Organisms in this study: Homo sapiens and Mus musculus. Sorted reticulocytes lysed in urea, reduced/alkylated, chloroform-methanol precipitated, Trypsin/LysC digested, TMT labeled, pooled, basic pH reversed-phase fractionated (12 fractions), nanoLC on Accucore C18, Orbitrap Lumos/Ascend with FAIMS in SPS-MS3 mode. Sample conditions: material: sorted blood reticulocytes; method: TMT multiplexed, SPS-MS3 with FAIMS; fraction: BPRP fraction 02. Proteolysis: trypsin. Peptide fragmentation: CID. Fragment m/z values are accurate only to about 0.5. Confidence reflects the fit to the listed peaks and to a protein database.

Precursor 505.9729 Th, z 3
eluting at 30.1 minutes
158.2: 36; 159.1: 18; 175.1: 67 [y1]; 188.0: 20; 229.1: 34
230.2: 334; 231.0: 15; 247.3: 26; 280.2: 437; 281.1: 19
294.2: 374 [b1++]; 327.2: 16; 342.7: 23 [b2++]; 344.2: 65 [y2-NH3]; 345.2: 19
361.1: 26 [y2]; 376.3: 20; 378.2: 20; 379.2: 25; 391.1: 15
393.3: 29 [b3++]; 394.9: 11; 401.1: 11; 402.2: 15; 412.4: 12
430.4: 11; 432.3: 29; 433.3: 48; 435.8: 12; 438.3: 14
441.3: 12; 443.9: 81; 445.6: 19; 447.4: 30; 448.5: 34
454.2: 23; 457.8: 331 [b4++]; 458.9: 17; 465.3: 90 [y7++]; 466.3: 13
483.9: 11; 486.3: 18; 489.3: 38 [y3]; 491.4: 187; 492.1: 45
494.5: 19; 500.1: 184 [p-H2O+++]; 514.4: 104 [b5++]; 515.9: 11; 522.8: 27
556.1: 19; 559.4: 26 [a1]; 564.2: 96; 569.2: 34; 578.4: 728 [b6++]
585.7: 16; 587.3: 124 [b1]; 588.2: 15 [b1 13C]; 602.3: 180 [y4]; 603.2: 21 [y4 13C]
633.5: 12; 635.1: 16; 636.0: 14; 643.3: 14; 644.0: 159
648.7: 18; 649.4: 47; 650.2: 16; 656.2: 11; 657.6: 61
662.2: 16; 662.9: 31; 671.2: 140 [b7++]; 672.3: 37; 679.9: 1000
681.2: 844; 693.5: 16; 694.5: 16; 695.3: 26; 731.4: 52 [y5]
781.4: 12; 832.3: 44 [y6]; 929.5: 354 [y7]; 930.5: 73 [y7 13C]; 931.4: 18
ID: [+229.1629]-K[+229.1629]PTEIQWR, confident
Modified residues: a TMT 6/10/11-plex tag on the N-terminus and a TMT 6/10/11-plex tag on K1 | Theoretical neutral mass: 1514.8975 Da | Error: -0.4 ppm | Matched intensity: 42% | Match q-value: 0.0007 | From protein: Large ribosomal subunit protein uL24m (Mrpl24, Q9CQ06)